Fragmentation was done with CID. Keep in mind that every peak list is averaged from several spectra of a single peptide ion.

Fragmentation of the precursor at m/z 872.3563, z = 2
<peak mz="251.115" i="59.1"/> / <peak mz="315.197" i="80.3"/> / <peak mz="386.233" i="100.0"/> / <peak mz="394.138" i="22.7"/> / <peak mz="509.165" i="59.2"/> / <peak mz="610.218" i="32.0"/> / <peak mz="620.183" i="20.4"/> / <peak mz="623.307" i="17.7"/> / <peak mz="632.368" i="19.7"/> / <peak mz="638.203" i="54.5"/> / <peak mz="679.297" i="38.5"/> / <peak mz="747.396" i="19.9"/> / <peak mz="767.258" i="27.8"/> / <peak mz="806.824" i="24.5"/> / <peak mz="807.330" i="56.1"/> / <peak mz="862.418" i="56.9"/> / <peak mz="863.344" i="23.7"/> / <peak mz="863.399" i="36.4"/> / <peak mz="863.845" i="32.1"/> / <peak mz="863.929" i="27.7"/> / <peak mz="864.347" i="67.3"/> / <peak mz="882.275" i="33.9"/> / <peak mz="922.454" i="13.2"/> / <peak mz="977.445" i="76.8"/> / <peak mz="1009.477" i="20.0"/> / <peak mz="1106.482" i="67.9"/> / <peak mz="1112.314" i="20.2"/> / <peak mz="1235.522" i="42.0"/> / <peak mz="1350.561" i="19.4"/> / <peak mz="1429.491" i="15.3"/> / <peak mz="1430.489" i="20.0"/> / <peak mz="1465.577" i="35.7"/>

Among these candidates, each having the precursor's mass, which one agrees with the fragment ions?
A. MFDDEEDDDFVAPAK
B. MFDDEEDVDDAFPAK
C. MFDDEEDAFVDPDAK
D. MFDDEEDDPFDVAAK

Result: A, MFDDEEDDDFVAPAK. Matched b and y ions: 17 for A, 14 for B, 12 for C and 13 for D.

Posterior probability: 0.99
Peak labels:
251.115 → a2
315.197 → y3
386.233 → y4
394.138 → b3
509.165 → b4
610.218 → a5
620.183 → b5-H2O
632.368 → y6
638.203 → b5
747.396 → y7
806.824 → y14^2+
862.418 → y8
863.344 → prec-H2O^2+
863.845 → prec-NH3^2+
882.275 → b7
977.445 → y9
1106.482 → y10
1112.314 → b9
1235.522 → y11
1350.561 → y12
1429.491 → b12
1430.489 → b12 M+1
1465.577 → y13